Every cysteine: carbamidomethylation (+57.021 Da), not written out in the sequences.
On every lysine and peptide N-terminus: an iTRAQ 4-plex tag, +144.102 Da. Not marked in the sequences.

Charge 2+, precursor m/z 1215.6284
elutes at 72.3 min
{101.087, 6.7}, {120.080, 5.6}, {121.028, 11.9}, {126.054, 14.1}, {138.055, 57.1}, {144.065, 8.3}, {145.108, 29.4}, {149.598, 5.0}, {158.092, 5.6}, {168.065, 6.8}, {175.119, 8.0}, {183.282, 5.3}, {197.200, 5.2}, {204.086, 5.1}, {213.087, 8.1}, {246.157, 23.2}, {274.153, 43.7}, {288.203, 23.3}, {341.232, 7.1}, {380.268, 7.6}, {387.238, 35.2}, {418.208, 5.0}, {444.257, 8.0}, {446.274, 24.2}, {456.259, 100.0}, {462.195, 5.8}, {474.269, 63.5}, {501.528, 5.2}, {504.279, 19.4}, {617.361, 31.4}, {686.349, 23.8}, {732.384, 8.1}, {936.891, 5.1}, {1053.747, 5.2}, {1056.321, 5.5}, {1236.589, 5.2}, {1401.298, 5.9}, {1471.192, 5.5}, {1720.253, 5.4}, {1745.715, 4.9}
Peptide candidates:
#1 EISPDTTLLDLQNNDISELR [90%]
Chemical formula: C100[13C]3H172N27[15N]O39 | Monoisotopic mass: 2429.2407 Da | Matched intensity: 68% | Bond coverage: 9 of 19 | Order not fixed by the main ion series: P4-D5, T6-N14, S17-E18
Peak labels:
- 145.108: tag ion
- 158.092: y1-NH3
- 175.119: y1
- 213.087: int. PD
- 246.157: a1
- 274.153: b1
- 288.203: y2
- 387.238: b2
- 446.274: a3
- 456.259: b3-H2O
- 474.269: b3
- 504.279: y4
- 617.361: y5
- 686.349: b5
- 732.384: y6

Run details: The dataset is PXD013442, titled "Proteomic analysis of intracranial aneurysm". Origin (species): Homo sapiens. The proteins were cleaved with trypsin. The spectra come from LTQ Orbitrap, and fragmentation was by HCD.